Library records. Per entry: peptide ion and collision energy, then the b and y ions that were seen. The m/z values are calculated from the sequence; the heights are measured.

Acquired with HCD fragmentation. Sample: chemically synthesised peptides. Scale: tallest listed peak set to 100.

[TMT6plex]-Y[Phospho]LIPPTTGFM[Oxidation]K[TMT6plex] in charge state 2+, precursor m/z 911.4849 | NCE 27
376.276	6	y1
473.200	6	b1
523.311	1	y2
562.305	6	y8^2
586.284	15	b2
699.368	100	b3
727.401	3	y4
796.421	3	b4
828.449	2	y5
893.474	3	b5
994.521	2	b6
1026.549	5	y7
1123.602	64	y8
1236.686	3	y9
1349.770	2	y10

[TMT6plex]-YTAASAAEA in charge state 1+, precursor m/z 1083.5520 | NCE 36
393.234	73	b1
494.281	78	b2
565.318	100	b3
636.355	81	b4
723.387	82	b5
794.425	44	b6
865.462	27	b7
994.504	12	b8

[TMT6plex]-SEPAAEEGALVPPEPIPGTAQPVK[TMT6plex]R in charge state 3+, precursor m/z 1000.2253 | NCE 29
175.119	2	y1
317.202	1	b1
364.753	1	y4^2
446.245	10	b2
591.861	20	y9^2
614.335	8	b4
685.372	13	b5
696.930	12	y11^2
728.498	3	y4
761.451	2	y12^2
809.978	7	y13^2
814.414	11	b6
858.504	100	y14^2
908.038	3	y15^2
927.594	1	y6
943.457	6	b7
1028.641	1	y7
1071.516	37	b9
1085.663	2	y8
1182.716	28	y9
1184.600	39	b10
1283.668	44	b11
1295.800	2	y10
1392.852	17	y11
1521.895	3	y12
1618.948	11	y13
1716.001	34	y14
1815.069	1	y15

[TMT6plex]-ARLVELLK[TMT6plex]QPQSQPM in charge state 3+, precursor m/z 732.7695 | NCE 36
150.058	8	y1
229.158	2	b2^2
247.111	100	y2
301.207	2	b1
335.234	2	b4^2
399.755	8	b5^2
456.297	4	b6^2
457.308	2	b2
512.839	4	b7^2
669.461	3	b4
687.313	2	y6
691.468	29	b8^2
755.498	42	b9^2
798.503	5	b5
804.024	3	b10^2
868.053	17	b11^2
911.588	14	b6
975.599	18	b13^2
1024.672	3	b7

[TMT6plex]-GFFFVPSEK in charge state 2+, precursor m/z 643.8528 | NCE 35
147.113	23	y1
276.155	21	y2
287.192	10	b1
363.187	21	y3
434.260	12	b2
460.240	100	y4
559.309	4	y5
581.328	40	b3
728.397	100	b4
827.465	67	b5
1011.550	3	b7
1140.593	2	b8

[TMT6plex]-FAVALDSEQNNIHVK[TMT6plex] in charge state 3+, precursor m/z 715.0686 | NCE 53
306.705	5	y3^2
376.276	79	y1
377.239	64	b1
448.276	100	b2
475.344	48	y2
547.344	79	b3
612.403	11	y3
618.381	68	b4
731.465	10	b5
846.492	20	b6
933.524	4	b7
1062.567	2	b8

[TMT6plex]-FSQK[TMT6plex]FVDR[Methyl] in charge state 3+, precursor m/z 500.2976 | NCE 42
189.135	100	y1
304.162	4	y2
377.239	12	b1
403.230	4	y3
464.271	7	b2
475.297	20	b4^2
548.831	8	b5^2
550.298	7	y4
561.827	8	y7^2
592.329	7	b3
598.366	2	b6^2
655.879	6	b7^2